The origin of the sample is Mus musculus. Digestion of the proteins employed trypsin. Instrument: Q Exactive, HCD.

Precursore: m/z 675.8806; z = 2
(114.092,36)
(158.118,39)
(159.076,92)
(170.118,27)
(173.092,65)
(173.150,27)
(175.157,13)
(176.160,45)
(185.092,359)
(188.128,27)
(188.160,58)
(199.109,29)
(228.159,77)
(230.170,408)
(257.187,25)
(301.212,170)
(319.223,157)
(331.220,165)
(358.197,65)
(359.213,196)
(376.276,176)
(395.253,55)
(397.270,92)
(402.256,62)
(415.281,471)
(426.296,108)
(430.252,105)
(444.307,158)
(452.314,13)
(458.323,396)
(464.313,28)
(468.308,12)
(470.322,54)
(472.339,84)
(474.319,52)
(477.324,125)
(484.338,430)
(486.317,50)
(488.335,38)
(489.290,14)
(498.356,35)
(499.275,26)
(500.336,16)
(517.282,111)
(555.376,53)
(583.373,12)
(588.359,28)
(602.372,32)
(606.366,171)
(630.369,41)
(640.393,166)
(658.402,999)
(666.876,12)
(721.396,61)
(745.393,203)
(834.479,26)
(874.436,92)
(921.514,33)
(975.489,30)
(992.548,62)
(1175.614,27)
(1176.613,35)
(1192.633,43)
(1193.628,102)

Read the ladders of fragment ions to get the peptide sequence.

Since the precursor at m/z 675.8806 has charge 2+, its neutral mass is 1349.747 Da.

From a start of water plus a proton (19.018), the y ions read from the C-terminal end:
y1 376.276: +357.258 = K(+229.16)
y2 477.324: +101.048 = T
y3 606.366: +129.042 = E
y4 721.396: +115.030 = D
y5 834.479: +113.083 = L/I
y6 921.514: +87.035 = S
y7 992.548: +71.034 = A
Step from the last y ion to MH+: 358.21 = E with the terminal +229.16

b fragments, read from the N-terminus, starting with one proton (1.007):
b1 359.213: +358.206 = E with the terminal +229.16
b2 430.252: +71.039 = A
b3 517.282: +87.030 = S
b4 630.369: +113.087 = L/I
b5 745.393: +115.024 = D
b6 874.436: +129.043 = E
b7 975.489: +101.053 = T
From the end of the b ladder to the whole peptide (MH+, less water): 357.25 = K(+229.16)

Matched peptide: (tmt)-EASLDETK(tmt). Calculated mass: 1349.744 Da. The steps do not tell L from I, so the letters chosen there are not shown by the ladders.

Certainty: 0.99
Fragment ions: whole tag = 230.170, a1 = 331.220, b1 = 359.213, y1 = 376.276, a2 = 402.256, b2 = 430.252, y2 = 477.324, a3 = 489.290, b3-H2O = 499.275, b3 = 517.282, y3-H2O = 588.359, a4 = 602.372, y3 = 606.366, b4 = 630.369, precursor-H2O^2+ = 666.876, y4 = 721.396, b5 = 745.393, y5 = 834.479, b6 = 874.436, y6 = 921.514, b7 = 975.489, y7 = 992.548